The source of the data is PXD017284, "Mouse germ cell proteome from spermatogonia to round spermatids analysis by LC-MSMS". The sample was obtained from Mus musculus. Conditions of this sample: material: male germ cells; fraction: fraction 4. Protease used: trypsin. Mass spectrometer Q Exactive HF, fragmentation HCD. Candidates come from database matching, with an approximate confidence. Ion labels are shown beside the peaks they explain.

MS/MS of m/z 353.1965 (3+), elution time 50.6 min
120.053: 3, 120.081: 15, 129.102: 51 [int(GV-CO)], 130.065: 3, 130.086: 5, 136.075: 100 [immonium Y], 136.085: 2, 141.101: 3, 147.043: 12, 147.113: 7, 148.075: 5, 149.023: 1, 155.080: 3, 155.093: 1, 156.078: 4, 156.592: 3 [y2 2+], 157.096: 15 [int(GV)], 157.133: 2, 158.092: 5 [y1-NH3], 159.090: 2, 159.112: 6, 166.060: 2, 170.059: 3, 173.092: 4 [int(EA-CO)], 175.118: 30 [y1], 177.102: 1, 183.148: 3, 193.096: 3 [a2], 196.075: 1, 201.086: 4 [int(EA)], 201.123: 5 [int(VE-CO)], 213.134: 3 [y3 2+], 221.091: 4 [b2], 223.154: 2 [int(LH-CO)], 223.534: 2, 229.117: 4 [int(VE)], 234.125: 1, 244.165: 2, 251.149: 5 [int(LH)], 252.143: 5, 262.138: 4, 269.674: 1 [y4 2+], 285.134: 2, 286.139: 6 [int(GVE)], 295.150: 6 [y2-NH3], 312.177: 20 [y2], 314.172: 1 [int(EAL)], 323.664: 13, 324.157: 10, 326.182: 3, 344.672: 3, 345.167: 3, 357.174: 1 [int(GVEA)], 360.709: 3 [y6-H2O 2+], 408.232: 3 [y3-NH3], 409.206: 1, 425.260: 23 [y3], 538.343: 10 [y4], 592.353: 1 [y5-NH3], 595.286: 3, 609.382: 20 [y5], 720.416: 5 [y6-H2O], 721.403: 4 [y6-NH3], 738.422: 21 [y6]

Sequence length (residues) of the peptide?
It has 9 residues.

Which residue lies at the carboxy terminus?
Arginine, symbol R.

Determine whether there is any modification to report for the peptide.
No, none.

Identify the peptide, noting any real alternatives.
- YGVEALLHR (99%)

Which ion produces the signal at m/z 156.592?
m/z 156.592 is due to y2 2+, that is, the last 2 residues (HR), charge 2+.

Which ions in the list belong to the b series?
b2.

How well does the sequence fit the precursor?
With a calculated m/z of 353.1978, the error comes to -3.7 ppm.

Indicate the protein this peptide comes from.
KAT8 regulatory NSL complex subunit 2 (Kansl2, Q8BQR4), residues 268 to 276.